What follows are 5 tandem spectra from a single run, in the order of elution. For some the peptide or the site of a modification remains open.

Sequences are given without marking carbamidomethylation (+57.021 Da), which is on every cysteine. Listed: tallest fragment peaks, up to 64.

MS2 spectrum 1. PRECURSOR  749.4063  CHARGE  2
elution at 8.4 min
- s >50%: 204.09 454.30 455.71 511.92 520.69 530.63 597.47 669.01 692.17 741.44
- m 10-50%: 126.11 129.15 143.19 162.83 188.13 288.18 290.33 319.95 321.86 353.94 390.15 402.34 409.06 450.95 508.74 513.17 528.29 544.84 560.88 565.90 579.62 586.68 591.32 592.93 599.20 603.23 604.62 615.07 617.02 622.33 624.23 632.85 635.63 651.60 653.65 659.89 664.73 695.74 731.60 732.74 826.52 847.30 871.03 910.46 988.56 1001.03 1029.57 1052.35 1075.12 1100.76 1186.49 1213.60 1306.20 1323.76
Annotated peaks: y6 = 591.32 | y10 = 988.56 | y12 +PK = 1213.60 | b8++ = 454.30 | b13 = 1323.76
Candidates, best first: {"KRPKPGGWNTGGSR": "90%"}
Precursor mass error: +1.3 ppm
Share of listed intensity explained: 7%
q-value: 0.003
From protein: Major prion protein (PRNP, P04156)
Measured neutral mass: 1496.798 Da

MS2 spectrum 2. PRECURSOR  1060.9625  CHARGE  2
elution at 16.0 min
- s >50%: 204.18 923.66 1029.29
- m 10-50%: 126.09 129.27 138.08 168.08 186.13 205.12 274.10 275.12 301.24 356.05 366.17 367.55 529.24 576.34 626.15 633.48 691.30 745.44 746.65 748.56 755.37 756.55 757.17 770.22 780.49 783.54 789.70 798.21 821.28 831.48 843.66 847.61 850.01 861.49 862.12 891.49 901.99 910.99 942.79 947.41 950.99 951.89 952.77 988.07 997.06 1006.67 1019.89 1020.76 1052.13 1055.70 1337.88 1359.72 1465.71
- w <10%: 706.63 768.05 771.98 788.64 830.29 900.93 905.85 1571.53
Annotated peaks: y2 +GK = 204.18 | y3 +P = 301.24 | y12 = 1359.72 | y17++ = 951.89 | b3 +M[+15.9949]AH = 356.05 | b5 +GY = 576.34 | b6 +G = 633.48 | b8 +EE = 891.49 | b16++ = 910.99 | y2-H2O = 186.13 | parent-H2O++ = 1052.13
Candidates, best first: {"M[+15.9949]AHGYGEESEEERGLEPGK": "99%"}
Precursor mass error: -0.6 ppm
Share of listed intensity explained: 21%
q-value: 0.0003
From protein: Secretogranin-1 (CHGB, P05060)
Measured neutral mass: 2119.910 Da

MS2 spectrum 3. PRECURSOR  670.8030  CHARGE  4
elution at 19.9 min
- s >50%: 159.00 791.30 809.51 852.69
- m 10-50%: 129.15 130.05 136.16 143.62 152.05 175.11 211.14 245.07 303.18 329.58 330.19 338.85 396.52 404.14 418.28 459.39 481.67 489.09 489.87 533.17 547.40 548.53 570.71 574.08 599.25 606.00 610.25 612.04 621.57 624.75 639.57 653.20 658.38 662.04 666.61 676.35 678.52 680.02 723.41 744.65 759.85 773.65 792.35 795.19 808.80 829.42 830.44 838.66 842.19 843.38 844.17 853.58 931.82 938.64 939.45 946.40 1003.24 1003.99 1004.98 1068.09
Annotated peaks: y1 +R = 175.11 | y2 +K = 303.18 | y3 +D = 418.28 | y4 +E = 547.40 | y5 +E = 676.35 | y5++ = 338.85 | y6 +D = 791.30 | b12++ = 680.02 | b13++ +E = 744.65 | b15++ +ES = 852.69 | b17++ +WD = 1003.24 | b15-H2O++ = 843.38 | b14++ or y13-H2O++ = 808.80 | parent-H2O++++ = 666.61 | immonium Y = 136.16 | immonium W = 159.00 | y6 iso1 = 792.35
Candidates, best first: {"GSEEYRAPRPQSEESWDEEDKR": "99%"}
Precursor mass error: +1.2 ppm
Share of listed intensity explained: 41%
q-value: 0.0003
From protein: Secretogranin-1 (CHGB, P05060)
Measured neutral mass: 2679.183 Da

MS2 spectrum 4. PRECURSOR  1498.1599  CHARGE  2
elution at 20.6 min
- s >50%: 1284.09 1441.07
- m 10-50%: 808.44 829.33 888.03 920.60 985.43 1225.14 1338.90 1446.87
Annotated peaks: y29++ = 1441.07
Candidates, best first: {"DPADASEAHESSSRGEAGAPGEEDIQGPTK": "60%"}
Measured neutral mass: 2994.305 Da

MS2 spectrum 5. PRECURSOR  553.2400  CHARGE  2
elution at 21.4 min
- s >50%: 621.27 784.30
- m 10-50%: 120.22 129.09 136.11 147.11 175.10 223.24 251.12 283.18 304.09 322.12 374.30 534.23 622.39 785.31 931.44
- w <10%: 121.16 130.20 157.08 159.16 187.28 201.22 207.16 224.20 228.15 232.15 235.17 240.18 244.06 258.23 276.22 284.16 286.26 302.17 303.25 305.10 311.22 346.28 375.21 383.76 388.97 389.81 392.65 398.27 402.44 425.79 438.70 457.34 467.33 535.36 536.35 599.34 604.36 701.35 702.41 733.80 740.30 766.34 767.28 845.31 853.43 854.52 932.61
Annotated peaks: y2 +GR = 232.15 | y3 +A = 303.25 | y4 +A = 374.30 | y5 +C = 534.23 | y6 +S = 621.27 | y6++ = 311.22 | y7 +Y = 784.30 | y7++ = 392.65 | y8 +F = 931.44 | b3 +SSF = 322.12 | y3-NH3 = 286.26 | y7-H2O = 766.34 | b3-H2O = 304.09 | b4-H2O = 467.33 | a2 = 147.11 | b2 or y1 = 175.10 | immonium F = 120.22 | immonium Y = 136.11 | y4 iso1 = 375.21 | y5 iso1 = 535.36 | y6 iso1 = 622.39 | y8 iso1 = 932.61
Candidates, best first: {"SSFYSCAAGR": "99%"}
Precursor mass error: -0.4 ppm
Share of listed intensity explained: 63%
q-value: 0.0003
From protein: Chitotriosidase-1 (CHIT1, Q13231)
Measured neutral mass: 1104.465 Da

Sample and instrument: The specimen is from Homo sapiens. The sample: material: cerebrospinal fluid; time: first demyelinating attack. Protease for the digest: trypsin. For these measurements the instrument was Orbitrap Fusion. The fragment scans are low resolution (about ±0.5 m/z).